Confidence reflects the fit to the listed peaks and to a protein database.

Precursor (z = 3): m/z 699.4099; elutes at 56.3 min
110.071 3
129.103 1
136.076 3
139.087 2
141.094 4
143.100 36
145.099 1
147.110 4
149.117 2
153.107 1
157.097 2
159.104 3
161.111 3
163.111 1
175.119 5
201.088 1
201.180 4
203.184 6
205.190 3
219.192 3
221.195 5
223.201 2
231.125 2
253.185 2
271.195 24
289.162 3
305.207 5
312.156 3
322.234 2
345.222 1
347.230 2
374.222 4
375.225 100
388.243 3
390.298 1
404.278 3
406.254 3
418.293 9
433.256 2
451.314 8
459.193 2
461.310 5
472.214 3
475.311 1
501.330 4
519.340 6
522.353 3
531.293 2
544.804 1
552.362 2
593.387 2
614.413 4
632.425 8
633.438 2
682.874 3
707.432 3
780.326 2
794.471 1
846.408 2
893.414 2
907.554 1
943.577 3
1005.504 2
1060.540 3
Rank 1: (+304.21)-ITIPVDM(+15.99)VSINAAK(+304.21)
How sure: almost certain, 99%
PTMs: an iTRAQ 8-plex tag on the N-terminus, oxidation on M7 and an iTRAQ 8-plex tag on K14
Error: -4.5 ppm
Intensity explained: 15%
Neutral mass: 2095.208 Da
Order not fixed by the main ion series: P4-D6, M7-V8, S9-I10
Marked peaks:
451.314 → y1
522.353 → y2
593.387 → y3
707.432 → y4
907.554 → y6
418.293 → b1
519.340 → b2
632.425 → b3
943.577 → b6
501.330 → b2-H2O
614.413 → b3-H2O
390.298 → a1

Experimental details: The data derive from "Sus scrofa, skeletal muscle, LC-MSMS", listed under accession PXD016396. Sample species: Sus scrofa domesticus. Recorded for this sample: run type: fraction series; strain: Duroc x Landrace x Large White crossbred; material: longissimus dorsi skeletal muscle; multiplexed diets: control (1.31% lysine), lysine deficiency (0.83% lysine), lysine rescue, pooled reference; fraction: 8. Proteins were digested with trypsin. Data were collected with HCD fragmentation on Orbitrap Fusion.